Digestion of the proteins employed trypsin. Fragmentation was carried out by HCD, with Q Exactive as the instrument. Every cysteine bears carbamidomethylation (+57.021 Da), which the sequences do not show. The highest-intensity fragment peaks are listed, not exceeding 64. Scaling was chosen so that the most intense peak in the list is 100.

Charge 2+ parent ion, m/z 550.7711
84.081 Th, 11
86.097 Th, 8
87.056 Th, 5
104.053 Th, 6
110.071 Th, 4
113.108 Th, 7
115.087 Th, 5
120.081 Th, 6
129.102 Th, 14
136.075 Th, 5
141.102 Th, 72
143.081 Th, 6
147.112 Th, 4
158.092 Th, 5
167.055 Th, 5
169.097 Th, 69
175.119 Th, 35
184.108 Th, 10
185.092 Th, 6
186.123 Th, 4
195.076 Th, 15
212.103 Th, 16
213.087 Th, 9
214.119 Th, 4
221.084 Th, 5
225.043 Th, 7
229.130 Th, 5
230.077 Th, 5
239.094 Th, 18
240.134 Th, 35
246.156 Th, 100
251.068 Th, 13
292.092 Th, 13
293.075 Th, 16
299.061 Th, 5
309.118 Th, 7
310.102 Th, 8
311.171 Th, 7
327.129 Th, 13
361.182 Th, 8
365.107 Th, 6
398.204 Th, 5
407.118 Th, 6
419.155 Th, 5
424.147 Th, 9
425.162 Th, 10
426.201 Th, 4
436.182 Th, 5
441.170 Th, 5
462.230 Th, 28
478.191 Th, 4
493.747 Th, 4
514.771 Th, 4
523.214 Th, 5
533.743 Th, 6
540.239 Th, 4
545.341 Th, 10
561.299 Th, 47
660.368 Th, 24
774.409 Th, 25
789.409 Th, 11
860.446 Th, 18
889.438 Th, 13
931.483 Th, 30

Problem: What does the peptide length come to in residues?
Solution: It has 10 residues.

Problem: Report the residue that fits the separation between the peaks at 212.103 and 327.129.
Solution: The residue matching the gap of 115.026 is aspartate (D), residue mass 115.027.

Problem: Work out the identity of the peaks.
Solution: 175.119 y1+ +R, 246.156 y2+ +A, 361.182 y3+ +D, 462.230 y4+ +T, 561.299 y5+ +V, 660.368 y6+ +V, 774.409 y7+ +N, 889.438 y8+ +D, 493.747 y9++ +P, 212.103 b2+ +NP, 327.129 b3+ +D, 441.170 b4+ +N, 540.239 b5+ +V, 158.092 y1-NH3+, 229.130 y2-NH3+, 195.076 b2-NH3+, 309.118 b3-H2O+, 310.102 b3-NH3+, 424.147 b4-NH3+, 523.214 b5-NH3+, 87.056 a1+, 184.108 a2+, 185.092 internal PD-CO, 186.123 internal NV-CO, 213.087 internal PD, 214.119 internal NV, 230.077 internal DN, 426.201 internal PDNV

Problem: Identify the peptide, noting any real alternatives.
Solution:
1. NPDNVVTDAR | very strong

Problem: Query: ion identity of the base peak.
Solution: The peak at m/z 246.156 belongs to y2+, i.e. the last 2 residues (AR), charge 1+.

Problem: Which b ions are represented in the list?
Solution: b2, b3, b4 and b5.

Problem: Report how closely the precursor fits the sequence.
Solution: From the calculated m/z, 550.7702, an error of +1.7 ppm follows.

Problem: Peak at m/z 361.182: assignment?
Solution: For m/z 361.182, the assignment is y3+: the last 3 residues (DAR), charge 1+.